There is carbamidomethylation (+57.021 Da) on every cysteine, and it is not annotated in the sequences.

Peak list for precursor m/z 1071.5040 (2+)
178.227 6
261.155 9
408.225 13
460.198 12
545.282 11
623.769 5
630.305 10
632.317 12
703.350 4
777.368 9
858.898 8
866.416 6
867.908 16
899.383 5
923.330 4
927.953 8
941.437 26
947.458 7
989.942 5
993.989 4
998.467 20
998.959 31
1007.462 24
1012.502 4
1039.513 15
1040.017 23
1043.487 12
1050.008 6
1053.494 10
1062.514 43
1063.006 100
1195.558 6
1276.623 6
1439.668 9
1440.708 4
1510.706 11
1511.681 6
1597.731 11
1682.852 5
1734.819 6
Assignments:
  261.155 y2 +NK
  408.225 y3 +F
  545.282 y4 +H
  632.317 y5 +S
  703.350 y6 +A
  866.416 y7 +Y
  1195.558 y11
  1682.852 y16
  460.198 b4
  630.305 b6 +AV
  777.368 b7 +F
  947.458 b9 +GL
  1276.623 b13
  1439.668 b14 +Y
  1510.706 b15 +A
  1597.731 b16 +S
  1734.819 b17 +H
  867.908 b17 2+
  941.437 b18 2+ +F
  998.467 b19 2+ +N
  1007.462 y9-NH3
  858.898 b17-H2O 2+
  989.942 b19-NH3 2+
  1062.514 p-H2O 2+
  1063.006 p-NH3 2+
Ranking: {"GMRDAVFGLGNSAYASHFNK": 0.90}
Modifications: none
Monoisotopic mass: 2141.0113 Da
Intensity explained: 73%
Cleavages seen: 11 of 19
Precursor neutral mass: 2140.993 Da
Order taken from the database: G1-D4, A5-V6, G8-L9, G10-A13

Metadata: The sample: run type: standard. Dissociation method: HCD. Sample: chemically synthesised peptides.